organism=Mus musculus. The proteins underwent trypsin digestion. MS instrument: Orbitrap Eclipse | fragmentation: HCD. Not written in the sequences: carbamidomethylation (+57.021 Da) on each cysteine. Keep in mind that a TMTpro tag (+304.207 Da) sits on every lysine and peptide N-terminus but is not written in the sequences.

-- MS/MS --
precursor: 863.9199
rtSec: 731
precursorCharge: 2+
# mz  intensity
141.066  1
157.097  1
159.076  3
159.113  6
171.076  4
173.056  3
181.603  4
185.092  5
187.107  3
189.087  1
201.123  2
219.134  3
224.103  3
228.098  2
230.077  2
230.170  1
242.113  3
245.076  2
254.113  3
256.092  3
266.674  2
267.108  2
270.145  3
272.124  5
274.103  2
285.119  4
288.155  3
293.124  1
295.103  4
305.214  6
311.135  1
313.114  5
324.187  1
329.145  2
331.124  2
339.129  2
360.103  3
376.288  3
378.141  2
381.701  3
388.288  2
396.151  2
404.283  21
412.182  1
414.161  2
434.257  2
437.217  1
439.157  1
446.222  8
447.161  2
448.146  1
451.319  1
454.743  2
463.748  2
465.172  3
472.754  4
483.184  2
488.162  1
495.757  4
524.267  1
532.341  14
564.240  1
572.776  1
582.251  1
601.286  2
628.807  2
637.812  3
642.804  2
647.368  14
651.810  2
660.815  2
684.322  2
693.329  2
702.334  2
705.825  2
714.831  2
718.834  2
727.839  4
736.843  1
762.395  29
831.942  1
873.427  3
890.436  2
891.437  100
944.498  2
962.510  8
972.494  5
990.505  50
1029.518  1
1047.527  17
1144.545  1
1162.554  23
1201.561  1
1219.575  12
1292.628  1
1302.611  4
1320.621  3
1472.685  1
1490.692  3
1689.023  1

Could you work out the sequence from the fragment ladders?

The precursor m/z of 863.9199 at charge 2+ translates to a neutral mass of 1725.825 Da.

The b ions, taken from the N-terminus, build up from a proton (1.007):
b1 404.283: +403.276 = V with the terminal +304.21
b2 532.341: +128.058 = Q
b3 647.368: +115.027 = D
b4 762.395: +115.027 = D
b5 891.437: +129.042 = E
b6 990.505: +99.068 = V
b7 1047.527: +57.022 = G
b8 1162.554: +115.027 = D
b9 1219.575: +57.021 = G
b10 1320.621: +101.046 = T
Remaining mass between the last b ion and MH+ - H2O: 388.20 = an unassigned stretch

The steps fix VQDDEVGDGT[388.20], where a mass stands for residues that they leave open.

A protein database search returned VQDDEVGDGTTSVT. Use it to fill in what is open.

388.20 Da is TSVT, whose residues add up to 388.196.
Whole peptide: calculated 1725.823 Da, measured 1725.825.

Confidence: 99%
Interpreted peaks: y2 +VT 219.13 | b1 +V 404.28 | b2 +Q 532.34 | b3 +D 647.37 | b4 +D 762.40 | b5 +E 891.44 | b6 +V 990.51 | b7 +G 1047.53 | b8 +D 1162.55 | b9 +G 1219.58 | b10 +T 1320.62 | y2-H2O 201.12 | y3-H2O 288.16 | b5-H2O 873.43 | b6-H2O 972.49 | b7-H2O 1029.52 | b8-H2O 1144.55 | b9-H2O 1201.56 | b10-H2O 1302.61 | b12-H2O 1490.69 | a1 376.29 | a6 962.51 | a10 1292.63 | internal GT-H2O 141.07 | internal VG 157.10 | internal GT 159.08 | internal SV-CO 159.11 | internal TS-H2O 171.08 | internal GD 173.06 | internal SV 187.11 | internal TS 189.09 | internal GDG 230.08 | internal DE 245.08 | internal DGT-H2O 256.09 | internal VGD 272.12 | internal DGT 274.10 | internal VGDG 329.15 | internal GDGT 331.12 | internal DDE 360.10 | internal QDDE 488.16 | intact tag 305.21